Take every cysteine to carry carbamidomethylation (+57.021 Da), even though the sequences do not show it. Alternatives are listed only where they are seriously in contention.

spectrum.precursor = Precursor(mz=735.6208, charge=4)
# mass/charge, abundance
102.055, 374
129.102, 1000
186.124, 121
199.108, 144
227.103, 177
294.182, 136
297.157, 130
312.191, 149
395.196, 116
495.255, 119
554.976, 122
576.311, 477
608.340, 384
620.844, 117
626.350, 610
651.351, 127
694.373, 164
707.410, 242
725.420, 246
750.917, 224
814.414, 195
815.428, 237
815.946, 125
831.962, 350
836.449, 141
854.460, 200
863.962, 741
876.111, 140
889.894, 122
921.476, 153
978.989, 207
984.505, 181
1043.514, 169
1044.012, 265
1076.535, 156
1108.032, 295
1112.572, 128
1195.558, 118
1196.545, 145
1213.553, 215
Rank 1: EGKPTIVEEDDPELFKQAVYKQTM[Oxidation]K (0.99)
PTMs: oxidation on M24; Formula: C130H207N31O44S; Theoretical neutral mass: 2938.4634 Da; Mass error: -3.2 ppm; Share of listed intensity explained: 93%; Cleavages seen: 15 of 24; Protein: DnaJ homolog subfamily C member 8 (DNAJC8, O75937); Neutral mass: 2938.454 Da; Order not fixed by the main ion series: E1-I6, A18-V19, K21-Q22, T23-K25
Labelled peaks: 395.196 [y3], 651.351 [y5], 814.414 [y6], 984.505 [y8], 1112.572 [y9], 620.844 [y10++], 694.373 [y11++], 750.917 [y12++], 815.428 [y13++], 863.962 [y14++], 576.311 [y14+++], 921.476 [y15++], 978.989 [y16++], 1043.514 [y17++], 1108.032 [y18++], 626.350 [b6], 725.420 [b7], 854.460 [b8], 1213.553 [b11], 129.102 [y1-H2O], 831.962 [y14-CH4SO++], 297.157 [b3-H2O], 495.255 [b5-H2O], 608.340 [b6-H2O], 707.410 [b7-H2O], 836.449 [b8-H2O], 1195.558 [b11-H2O], 1196.545 [b11-NH3], 102.055 [a1], 186.124 [int. GK], 199.108 [int. PT], 227.103 [int. PE], 294.182 [int. PTI-H2O], 312.191 [int. PTI], 1044.012 [y17++ M+1]

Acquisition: Sampled organism(s): Homo sapiens. The protease used was trypsin. These are HCD spectra.